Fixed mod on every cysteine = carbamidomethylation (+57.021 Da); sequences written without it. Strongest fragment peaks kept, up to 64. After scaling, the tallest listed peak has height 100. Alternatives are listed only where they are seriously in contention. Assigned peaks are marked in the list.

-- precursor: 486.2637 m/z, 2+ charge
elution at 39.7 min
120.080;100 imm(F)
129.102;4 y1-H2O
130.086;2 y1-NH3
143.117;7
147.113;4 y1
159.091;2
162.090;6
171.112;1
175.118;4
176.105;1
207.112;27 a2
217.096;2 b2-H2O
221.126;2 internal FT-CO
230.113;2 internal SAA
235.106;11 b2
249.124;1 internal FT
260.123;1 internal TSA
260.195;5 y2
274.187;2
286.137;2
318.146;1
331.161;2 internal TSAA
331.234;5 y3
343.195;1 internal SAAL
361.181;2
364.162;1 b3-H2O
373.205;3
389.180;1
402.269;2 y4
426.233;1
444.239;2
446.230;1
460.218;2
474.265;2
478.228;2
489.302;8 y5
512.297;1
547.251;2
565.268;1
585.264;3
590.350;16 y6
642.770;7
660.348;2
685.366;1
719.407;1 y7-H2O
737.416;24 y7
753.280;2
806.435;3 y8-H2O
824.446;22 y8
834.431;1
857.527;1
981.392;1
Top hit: FSFTSAALK
Chance of being right: 99%
Other candidates: none found
Modifications: none | Backbone bonds with an ion: 8 of 8 | Observed mass: 970.513 Da

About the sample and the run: Sampled organism(s): Caenorhabditis elegans. The sample: material: embryos; treatment: heat stress (26 °C); extract: GFP-Trap immunoprecipitation. Digested with trypsin. The measurements used Orbitrap Exploris 480 as the mass spectrometer and HCD for fragmentation.